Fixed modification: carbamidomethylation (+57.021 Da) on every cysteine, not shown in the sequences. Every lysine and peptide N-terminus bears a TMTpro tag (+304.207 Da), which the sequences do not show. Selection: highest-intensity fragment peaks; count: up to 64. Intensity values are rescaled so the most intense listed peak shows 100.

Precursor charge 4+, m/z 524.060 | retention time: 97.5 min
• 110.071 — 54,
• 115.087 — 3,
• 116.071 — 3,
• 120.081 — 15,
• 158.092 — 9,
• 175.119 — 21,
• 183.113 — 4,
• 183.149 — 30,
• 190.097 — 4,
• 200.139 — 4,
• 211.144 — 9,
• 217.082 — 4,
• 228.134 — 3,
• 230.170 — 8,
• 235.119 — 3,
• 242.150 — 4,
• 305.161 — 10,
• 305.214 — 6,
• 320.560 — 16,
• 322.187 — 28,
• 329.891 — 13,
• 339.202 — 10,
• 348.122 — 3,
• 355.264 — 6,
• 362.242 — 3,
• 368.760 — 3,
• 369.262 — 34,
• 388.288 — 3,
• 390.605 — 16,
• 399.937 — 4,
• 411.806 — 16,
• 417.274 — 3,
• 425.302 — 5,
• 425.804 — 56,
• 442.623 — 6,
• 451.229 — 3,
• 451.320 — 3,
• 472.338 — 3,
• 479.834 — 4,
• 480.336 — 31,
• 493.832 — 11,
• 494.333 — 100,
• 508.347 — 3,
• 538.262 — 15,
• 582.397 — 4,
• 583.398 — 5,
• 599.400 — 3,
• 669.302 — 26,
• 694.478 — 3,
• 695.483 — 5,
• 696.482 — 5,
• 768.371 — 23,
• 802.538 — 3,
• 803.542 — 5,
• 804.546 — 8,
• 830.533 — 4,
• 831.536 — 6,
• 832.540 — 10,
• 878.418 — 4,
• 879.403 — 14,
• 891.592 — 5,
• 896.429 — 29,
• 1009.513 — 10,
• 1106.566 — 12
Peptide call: KIHPLQVMSEFR
Certainty: 99%
Other candidates: none
Modified residues: only the fixed ones | Formula: C83[13C]14H159N21[15N]4O23S | Theoretical neutral mass: 2092.2112 Da | Share of listed intensity explained: 73% | Protein: Catenin alpha-3 (CTNNA3, Q9UI47) | Protein positions: 879-890
Peak identities: b3++ 494.333; b2++ 425.804; Imm-H 110.071; b1++ 369.262; int(PL-CO) 183.149; y7 896.429; y2 322.187; y5 669.302; y6 768.371; y1 175.119; Imm-F 120.081; y4 538.262; y7-NH3 879.403; b3+++ 329.891; y9 1106.566; int(PLQ) 339.202; y2-NH3 305.161; y8 1009.513; y1-NH3 158.092; int(PL) 211.144; b6+++ 442.623; tag ion 305.214; y7-H2O 878.418; int(QV-CO) 200.139; b5+++ 399.937; int(SE) 217.082; int(LQ) 242.150; int(QV) 228.134; b5++ 599.400; b4+++ 362.242; int(HP) 235.119; int(MSE) 348.122; y3 451.229

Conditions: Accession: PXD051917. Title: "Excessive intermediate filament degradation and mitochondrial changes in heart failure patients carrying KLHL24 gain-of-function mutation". The sample was sourced from Homo sapiens. The protein sample was treated with trypsin for digestion. How were the spectra acquired? On Orbitrap Exploris 480, using HCD.